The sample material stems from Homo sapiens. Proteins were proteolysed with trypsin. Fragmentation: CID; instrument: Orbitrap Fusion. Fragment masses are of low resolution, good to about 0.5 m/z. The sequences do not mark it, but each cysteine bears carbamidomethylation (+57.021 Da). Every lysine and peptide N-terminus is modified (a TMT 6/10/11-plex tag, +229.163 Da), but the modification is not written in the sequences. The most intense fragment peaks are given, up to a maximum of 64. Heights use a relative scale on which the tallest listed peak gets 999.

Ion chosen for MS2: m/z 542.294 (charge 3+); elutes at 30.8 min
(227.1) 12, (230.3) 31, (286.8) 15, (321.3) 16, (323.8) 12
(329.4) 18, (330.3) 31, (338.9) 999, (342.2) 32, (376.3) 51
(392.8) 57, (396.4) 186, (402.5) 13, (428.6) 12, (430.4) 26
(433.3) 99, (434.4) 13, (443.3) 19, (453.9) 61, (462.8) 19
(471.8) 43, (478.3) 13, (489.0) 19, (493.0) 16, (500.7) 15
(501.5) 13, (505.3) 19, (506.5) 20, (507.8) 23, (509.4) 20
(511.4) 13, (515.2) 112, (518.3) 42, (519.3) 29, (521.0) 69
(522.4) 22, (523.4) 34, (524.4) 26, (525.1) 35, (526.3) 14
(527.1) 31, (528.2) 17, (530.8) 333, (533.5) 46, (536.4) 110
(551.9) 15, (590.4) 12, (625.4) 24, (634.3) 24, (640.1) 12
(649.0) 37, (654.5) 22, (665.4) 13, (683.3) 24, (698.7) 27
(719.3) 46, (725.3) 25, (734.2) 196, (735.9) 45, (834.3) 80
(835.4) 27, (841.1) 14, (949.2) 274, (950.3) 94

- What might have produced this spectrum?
  VNFEDDSRGK - secure

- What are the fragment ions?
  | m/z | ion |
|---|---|
| 376.3 | y(1) |
| 433.3 | y(2) |
| 338.9 | y(4)++ |
| 396.4 | y(5)++ |
| 453.9 | y(6)++ |
| 518.3 | y(7)++ |
| 649.0 | y(9)++ |
| 719.3 | b(4) |
| 834.3 | b(5) |
| 949.2 | b(6) |
| 625.4 | b(9)++ |
| 536.4 | precursor-H2O+++ |
| 434.4 | y(2) 13C |
| 835.4 | b(5) 13C |
| 950.3 | b(6) 13C |

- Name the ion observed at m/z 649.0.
  The m/z 649.0 peak is y(9)++, meaning the last 9 residues (NFEDDSRGK), charge 2+.

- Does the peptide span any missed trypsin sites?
  Missed cleavage count: 1; located after R8.

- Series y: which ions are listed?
  y1, y2, y4, y5, y6, y7 and y9.